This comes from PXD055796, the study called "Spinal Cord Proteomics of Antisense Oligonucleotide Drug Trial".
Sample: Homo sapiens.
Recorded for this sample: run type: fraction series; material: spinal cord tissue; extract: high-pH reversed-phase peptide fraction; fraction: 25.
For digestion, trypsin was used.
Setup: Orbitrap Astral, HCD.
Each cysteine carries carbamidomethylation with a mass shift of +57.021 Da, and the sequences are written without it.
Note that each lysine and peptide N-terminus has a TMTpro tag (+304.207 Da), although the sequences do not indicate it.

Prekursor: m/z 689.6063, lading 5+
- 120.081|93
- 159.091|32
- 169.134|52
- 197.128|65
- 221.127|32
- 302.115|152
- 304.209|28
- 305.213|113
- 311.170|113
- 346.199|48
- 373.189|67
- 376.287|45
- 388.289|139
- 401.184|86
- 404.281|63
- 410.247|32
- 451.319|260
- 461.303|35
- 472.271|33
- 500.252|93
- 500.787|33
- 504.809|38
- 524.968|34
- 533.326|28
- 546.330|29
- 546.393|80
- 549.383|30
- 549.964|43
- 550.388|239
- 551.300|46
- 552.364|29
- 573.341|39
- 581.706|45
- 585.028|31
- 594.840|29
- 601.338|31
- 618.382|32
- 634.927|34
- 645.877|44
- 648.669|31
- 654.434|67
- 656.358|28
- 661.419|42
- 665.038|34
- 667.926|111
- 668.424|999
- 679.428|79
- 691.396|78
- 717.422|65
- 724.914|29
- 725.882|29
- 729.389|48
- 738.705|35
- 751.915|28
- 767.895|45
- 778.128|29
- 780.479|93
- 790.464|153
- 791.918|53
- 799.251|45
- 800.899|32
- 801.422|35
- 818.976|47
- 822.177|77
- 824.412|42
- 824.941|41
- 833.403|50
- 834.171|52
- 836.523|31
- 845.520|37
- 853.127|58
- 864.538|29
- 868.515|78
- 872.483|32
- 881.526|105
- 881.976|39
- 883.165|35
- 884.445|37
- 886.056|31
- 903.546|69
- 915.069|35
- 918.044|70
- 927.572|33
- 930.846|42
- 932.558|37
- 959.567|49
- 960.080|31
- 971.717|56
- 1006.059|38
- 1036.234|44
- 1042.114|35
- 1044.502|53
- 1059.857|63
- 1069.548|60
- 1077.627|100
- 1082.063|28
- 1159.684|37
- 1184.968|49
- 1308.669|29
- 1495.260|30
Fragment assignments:
ion	m/z
b7 2+	668.42
y1	451.32
y2	550.39
b5	790.46
PGM(ox) internal	302.12
cleaved tag	305.21
PVN internal	311.17
y5	881.53
b15 2+	1077.63
y4	780.48
PGM(ox)VV internal	500.25
F immonium	120.08
PGM(ox)V internal	401.18
LK internal	546.39
y3	679.43
b11 2+	868.52
b4	691.40
b12 2+	918.04
b6	903.55
PV internal	197.13
b1	404.28
PV-CO internal	169.13
b13-H2O 2+	959.57
b10 2+	818.98
a1	376.29
y9 2+	645.88
y3-H2O	661.42
b14 2+	1042.11
b2	533.33
Best candidate: VETGVLKPGM(ox)VVTFAPVNVTTEVK (prob. 0.98)
Modifications: oxidation on M10
Calculated monoisotopic mass: 3442.9931 Da
Explained intensity: 54%
Backbone bonds with an ion: 16 of 23
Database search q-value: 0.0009
Observed mass: 3442.995 Da